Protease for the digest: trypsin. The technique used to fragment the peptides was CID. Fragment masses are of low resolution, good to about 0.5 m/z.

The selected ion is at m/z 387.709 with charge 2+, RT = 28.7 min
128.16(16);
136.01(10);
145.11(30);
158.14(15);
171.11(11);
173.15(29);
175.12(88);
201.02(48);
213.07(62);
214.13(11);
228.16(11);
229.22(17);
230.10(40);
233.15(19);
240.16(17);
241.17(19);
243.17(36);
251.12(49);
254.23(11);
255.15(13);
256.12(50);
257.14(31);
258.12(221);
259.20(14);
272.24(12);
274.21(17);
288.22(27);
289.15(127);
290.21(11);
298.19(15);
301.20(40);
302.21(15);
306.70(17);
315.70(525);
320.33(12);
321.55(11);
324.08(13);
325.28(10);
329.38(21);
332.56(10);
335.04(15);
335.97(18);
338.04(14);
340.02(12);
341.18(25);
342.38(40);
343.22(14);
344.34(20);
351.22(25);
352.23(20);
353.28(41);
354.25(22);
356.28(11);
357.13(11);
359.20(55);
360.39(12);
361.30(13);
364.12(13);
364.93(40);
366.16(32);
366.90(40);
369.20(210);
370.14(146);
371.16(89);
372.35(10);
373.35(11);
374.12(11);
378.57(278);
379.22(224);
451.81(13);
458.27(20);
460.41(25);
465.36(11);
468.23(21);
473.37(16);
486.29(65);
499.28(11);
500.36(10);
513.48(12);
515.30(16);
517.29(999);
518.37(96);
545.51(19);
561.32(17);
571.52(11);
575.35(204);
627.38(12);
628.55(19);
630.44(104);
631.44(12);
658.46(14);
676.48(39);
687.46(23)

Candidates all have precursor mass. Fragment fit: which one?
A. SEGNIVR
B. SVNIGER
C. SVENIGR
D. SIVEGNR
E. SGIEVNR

E; SGIEVNR. How many b and y ions does each candidate match? 5 for A, 5 for B, 5 for C, 6 for D and 10 for E.

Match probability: 0.95
Ions assigned: 175.12 y1; 289.15 y2; 517.29 y4; 630.44 y5; 315.70 y5 2+; 687.46 y6; 344.34 y6 2+; 145.11 b2; 258.12 b3; 486.29 b5; 369.20 b4-H2O; 468.23 b5-H2O; 230.10 a3; 359.20 a4; 458.27 a5; 378.57 precursor-H2O 2+; 518.37 y4 isotope; 631.44 y5 isotope